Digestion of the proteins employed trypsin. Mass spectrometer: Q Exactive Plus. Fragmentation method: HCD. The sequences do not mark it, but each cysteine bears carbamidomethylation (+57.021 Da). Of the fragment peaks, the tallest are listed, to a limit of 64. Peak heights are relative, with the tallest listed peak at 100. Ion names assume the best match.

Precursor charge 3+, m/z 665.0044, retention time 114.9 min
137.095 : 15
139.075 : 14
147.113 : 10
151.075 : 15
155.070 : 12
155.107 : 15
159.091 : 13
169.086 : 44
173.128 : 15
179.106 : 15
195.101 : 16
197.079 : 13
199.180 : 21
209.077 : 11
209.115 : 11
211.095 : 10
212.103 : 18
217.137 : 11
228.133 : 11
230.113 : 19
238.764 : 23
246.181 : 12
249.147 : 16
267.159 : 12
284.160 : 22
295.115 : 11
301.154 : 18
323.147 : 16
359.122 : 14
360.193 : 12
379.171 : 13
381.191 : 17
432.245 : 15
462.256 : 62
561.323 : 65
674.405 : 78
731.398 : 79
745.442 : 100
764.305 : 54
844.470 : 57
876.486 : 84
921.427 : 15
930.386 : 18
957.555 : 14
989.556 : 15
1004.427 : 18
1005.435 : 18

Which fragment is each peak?
y1 147.113 | b3-H2O 212.103 | b3 230.113 | y2 246.181 | b4 301.154 | y4 462.256 | y5 561.323 | y6 674.405 | y7 745.442 | y8 876.486 | y9 989.556 | b11 1004.427 | b11 13C 1005.435

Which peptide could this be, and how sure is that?
ASAAMLGDSEAIMAIVSEVK [high, 99%]

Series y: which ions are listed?
y1, y2, y4, y5, y6, y7, y8 and y9.

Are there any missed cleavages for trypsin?
Missed cleavages: none.